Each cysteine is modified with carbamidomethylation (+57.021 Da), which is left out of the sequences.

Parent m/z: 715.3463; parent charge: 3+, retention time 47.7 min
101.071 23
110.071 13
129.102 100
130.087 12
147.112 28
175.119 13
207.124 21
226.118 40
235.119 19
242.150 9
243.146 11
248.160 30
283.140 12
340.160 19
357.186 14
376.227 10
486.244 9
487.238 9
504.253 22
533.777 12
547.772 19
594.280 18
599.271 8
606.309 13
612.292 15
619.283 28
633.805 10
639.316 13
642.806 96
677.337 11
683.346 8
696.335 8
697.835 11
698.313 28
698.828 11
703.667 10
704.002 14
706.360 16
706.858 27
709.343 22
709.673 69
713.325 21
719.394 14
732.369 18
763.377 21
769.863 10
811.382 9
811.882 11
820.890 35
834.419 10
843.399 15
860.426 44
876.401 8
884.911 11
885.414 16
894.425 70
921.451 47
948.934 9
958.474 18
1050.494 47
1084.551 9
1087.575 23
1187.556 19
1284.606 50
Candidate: GGNKFDLQPHESDITEQTK, probability 99%
Modifications: none
Elemental formula: C91H142N26O34
Explained intensity: 84%
Bonds covered: 16 of 18
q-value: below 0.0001
Neutral mass: 2143.017 Da
Order taken from the database: G2-N3, T15-E16
Matched peaks:
m/z 101.071: immonium Q
m/z 110.071: immonium H
m/z 129.102: y1-H2O
m/z 130.087: y1-NH3
m/z 147.112: y1
m/z 207.124: int(PH-CO)
m/z 226.118: int(QP)
m/z 235.119: int(PH)
m/z 242.150: int(LQ)
m/z 243.146: int(NK)
m/z 248.160: y2
m/z 340.160: b4-NH3
m/z 357.186: b4
m/z 486.244: b5-H2O
m/z 504.253: b5
m/z 547.772: b10(2+)
m/z 594.280: y10(2+)
m/z 606.309: y5
m/z 612.292: b11(2+)
m/z 619.283: b6
m/z 633.805: y11-H2O(2+)
m/z 639.316: y16(3+)
m/z 642.806: y11(2+)
m/z 696.335: y18(3+)
m/z 697.835: y12-H2O(2+)
m/z 709.343: prec-H2O(3+)
m/z 709.673: prec-NH3(3+)
m/z 713.325: b13(2+)
m/z 719.394: y6
m/z 732.369: b7
m/z 763.377: y13(2+)
m/z 769.863: b14(2+)
m/z 811.382: b15-H2O(2+)
m/z 811.882: b15-NH3(2+)
m/z 820.890: y14(2+)
m/z 834.419: y7
m/z 843.399: b8-NH3
m/z 860.426: b8
m/z 876.401: b16-NH3(2+)
m/z 884.911: b16(2+)
m/z 885.414: y15-H2O(2+)
m/z 894.425: y15(2+)
m/z 921.451: y8
m/z 948.934: b17(2+)
m/z 958.474: y16(2+)
m/z 1050.494: y9
m/z 1187.556: y10
m/z 1284.606: y11

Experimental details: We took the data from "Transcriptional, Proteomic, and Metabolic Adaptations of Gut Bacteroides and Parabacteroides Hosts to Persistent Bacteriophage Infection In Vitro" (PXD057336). Digestion was done with trypsin. Fragmentation: HCD; instrument: Orbitrap Exploris 480.